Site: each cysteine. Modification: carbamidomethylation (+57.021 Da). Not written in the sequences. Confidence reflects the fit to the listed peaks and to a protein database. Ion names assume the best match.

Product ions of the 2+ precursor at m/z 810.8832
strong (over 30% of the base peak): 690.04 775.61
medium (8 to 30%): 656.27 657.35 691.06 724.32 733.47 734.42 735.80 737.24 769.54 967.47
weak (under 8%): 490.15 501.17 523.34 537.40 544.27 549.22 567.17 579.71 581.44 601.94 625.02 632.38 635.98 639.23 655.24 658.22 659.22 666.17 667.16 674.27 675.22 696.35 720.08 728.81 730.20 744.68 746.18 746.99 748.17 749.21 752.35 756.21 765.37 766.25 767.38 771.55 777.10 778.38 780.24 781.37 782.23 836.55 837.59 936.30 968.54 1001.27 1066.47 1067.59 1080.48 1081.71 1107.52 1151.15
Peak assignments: y13++ 690.04, y8+ 967.47, y6+ 737.24, y7+ 836.55, b6-H2O+ 537.40, y9+ 1066.47, y8+ M+1 968.54, b11-H2O+ 1080.48, y4+ 523.34, y7+ M+1 837.59, y9+ M+1 1067.59
Leading candidate: EIPSGAVMVDVDCTK
Est. probability: 0.99
Also possible: none close
PTMs: only the fixed ones
Formula: C67H113N17O25S2
Theoretical neutral mass: 1619.7535 Da
Precursor mass error: -1.0 ppm
Cleavages seen: 6 of 14
Observed mass: 1619.752 Da

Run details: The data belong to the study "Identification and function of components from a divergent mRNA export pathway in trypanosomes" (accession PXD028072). Biological source: Trypanosoma cruzi Dm28c. Sample details: strain: Dm28c; genotype: wild type. Protease: trypsin. Data were collected on LTQ Orbitrap XL ETD. Expect fragment mass errors of up to 0.5 m/z.